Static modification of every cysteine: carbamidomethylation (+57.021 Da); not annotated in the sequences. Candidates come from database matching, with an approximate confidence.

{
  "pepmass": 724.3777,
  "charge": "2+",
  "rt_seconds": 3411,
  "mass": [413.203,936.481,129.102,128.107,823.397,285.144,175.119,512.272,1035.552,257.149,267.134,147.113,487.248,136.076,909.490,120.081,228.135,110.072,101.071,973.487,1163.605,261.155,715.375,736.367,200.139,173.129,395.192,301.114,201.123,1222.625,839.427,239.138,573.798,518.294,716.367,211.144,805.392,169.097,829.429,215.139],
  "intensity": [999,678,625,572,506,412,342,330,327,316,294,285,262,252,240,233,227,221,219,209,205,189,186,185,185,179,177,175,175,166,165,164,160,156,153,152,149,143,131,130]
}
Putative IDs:
1. [+42.0106]-LEQVLSSMKENK | 0.80
2. none of these | 0.20
Observed mass: 1446.741 Da
Fragment annotation: immonium Q 101.071, a1 128.107, y1-H2O 129.102, y1 147.113, int LS-CO 173.129, int QV-CO 200.139, int LS 201.123, int QV 228.135, a2 257.149, y2 261.155, b2-H2O 267.134, b2 285.144, b3-H2O 395.192, b3 413.203, b4 512.272, y4 518.294, y10-NH3 2+ 573.798, precursor-H2O 2+ 715.375, y6 736.367, y7-H2O 805.392, y7 823.397, y8 936.481, y9 1035.552, y10 1163.605

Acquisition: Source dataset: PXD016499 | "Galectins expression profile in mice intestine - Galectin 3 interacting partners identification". The sample analysed here came from Mus musculus. Sample conditions: strain: C57BL/6; material: jejunum enterocytes. Peptides were generated by digestion with trypsin. Fragmentation mode: HCD.